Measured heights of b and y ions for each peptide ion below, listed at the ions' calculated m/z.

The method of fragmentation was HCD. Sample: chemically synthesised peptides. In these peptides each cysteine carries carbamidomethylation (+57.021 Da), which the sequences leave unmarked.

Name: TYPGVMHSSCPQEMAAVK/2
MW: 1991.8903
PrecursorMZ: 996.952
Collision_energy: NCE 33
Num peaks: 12
147.113 100 y1
246.181 54 y2
265.118 57 b2
317.218 55 y3
388.255 42 y4
519.296 51 y5
738.326 34 y13^2+
864.897 20 y16^2+
873.450 55 y8
1207.545 48 y11
1344.604 40 y12
1728.787 21 y16

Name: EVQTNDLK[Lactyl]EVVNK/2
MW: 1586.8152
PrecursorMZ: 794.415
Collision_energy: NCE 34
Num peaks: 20
147.113 26 y1
229.118 22 b2
261.156 100 y2
357.177 16 b3
360.224 65 y3
458.225 5 b4
459.293 45 y4
572.267 4 b5
588.335 51 y5
616.330 1 y10^2+
687.294 3 b6
788.451 53 y6
800.378 2 b7
901.535 30 y7
1000.495 4 b8
1016.562 33 y8
1129.537 1 b9
1130.605 42 y9
1231.653 59 y10
1359.711 12 y11

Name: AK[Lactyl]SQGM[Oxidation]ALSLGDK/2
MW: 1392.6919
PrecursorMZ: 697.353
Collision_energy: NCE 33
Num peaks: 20
147.113 23 y1
262.140 10 y2
272.160 98 b2
319.161 41 y3
359.193 28 b3
432.245 29 y4
487.251 1 b4
518.261 1 y10^2+
519.277 70 y5
544.273 2 b5
561.777 1 y11^2+
632.361 25 y6
661.835 3 y12^2+
691.308 5 b6
703.398 31 y7
850.434 10 y8
875.429 1 b8
907.455 54 y9
1035.514 15 y10
1122.546 100 y11

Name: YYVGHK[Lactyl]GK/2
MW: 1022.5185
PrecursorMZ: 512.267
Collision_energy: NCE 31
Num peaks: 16
147.113 8 y1
204.134 6 y2
271.158 9 y4^2+
299.669 5 y5^2+
327.134 48 b2
349.203 20 y6^2+
404.250 24 y3
426.202 2 b3
430.735 13 y7^2+
483.224 1 b4
541.309 15 y4
598.331 65 y5
697.399 100 y6
820.399 2 b6
860.462 24 y7
877.420 2 b7

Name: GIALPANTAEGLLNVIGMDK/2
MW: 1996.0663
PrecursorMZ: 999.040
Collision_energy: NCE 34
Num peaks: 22
147.113 10 y1
171.113 53 b2
242.150 100 b3
262.140 7 y2
355.234 4 b4
393.180 3 y3
450.202 31 y4
452.287 1 b5
563.286 19 y5
662.354 8 y6
776.397 17 y7
821.927 8 y16^2+
878.469 2 y17^2+
889.481 17 y8
1002.565 5 y9
1059.587 26 y10
1188.629 21 y11
1259.666 17 y12
1360.714 11 y13
1474.757 10 y14
1545.794 6 y15
1642.847 40 y16

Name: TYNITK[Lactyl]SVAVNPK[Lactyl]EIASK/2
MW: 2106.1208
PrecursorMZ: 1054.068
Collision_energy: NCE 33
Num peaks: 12
147.113 99 y1
234.145 100 y2
265.118 19 b2
305.182 21 y3
379.161 34 b3
547.309 25 y5
793.409 26 b6
844.477 80 y7
958.520 34 y8
1050.547 61 b9
1128.626 46 y10
1314.726 48 y12

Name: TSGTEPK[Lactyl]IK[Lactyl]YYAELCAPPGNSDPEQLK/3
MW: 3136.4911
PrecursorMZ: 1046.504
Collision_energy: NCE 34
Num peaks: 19
147.113 17 y1
189.087 5 b2
260.197 9 y2
388.255 7 y3
476.199 8 b5
542.767 14 y10^2+
543.787 9 b9^2+
591.293 45 y11^2+
614.351 100 y5
816.410 12 y7
886.452 13 b8
987.474 17 y9
1084.527 36 y10
1086.568 16 b9
1181.580 87 y11
1249.631 13 b10
1252.617 15 y12
1283.131 15 y21^2+
1412.694 7 b11

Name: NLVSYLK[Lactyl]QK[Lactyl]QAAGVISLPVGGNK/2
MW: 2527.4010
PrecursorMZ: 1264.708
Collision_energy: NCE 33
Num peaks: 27
147.113 2 y1
228.134 13 b2
261.156 3 y2
318.177 5 y3
327.203 12 b3
375.199 20 y4
414.235 2 b4
474.267 3 y5
571.320 100 y6
577.298 4 b5
684.404 10 y7
690.382 5 b6
771.436 21 y8
773.417 2 b13^2+
884.520 14 y9
890.498 5 b7
1018.557 2 b8
1040.610 13 y11
1111.647 13 y12
1182.684 9 y13
1218.673 3 b9
1310.743 6 y14
1346.731 2 b10
1417.769 2 b11
1510.859 7 y15
1638.917 3 y16
1839.033 2 y17

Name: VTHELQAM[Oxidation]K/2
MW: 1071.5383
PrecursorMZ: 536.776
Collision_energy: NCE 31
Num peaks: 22
147.113 20 y1
201.123 15 b2
290.658 1 b5^2+
294.148 15 y2
303.668 1 y5^2+
338.182 15 b3
354.687 1 b6^2+
365.185 11 y3
390.206 2 b7^2+
436.718 100 y7^2+
463.724 1 b8^2+
467.225 14 b4
487.242 40 y8^2+
493.244 7 y4
580.309 7 b5
606.328 17 y5
708.367 7 b6
735.371 29 y6
779.405 9 b7
872.429 18 y7
926.440 3 b8
973.477 3 y8

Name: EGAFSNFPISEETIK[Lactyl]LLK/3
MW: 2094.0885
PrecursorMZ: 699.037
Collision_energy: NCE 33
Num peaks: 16
147.113 38 y1
187.071 20 b2
187.144 13 y3^2+
258.108 23 b3
260.197 24 y2
373.281 25 y3
573.397 54 y4
606.252 18 b6
686.481 21 y5
753.320 28 b7
787.529 41 y6
916.571 44 y7
1045.614 21 y8
1132.646 100 y9
1245.730 11 y10
1342.783 24 y11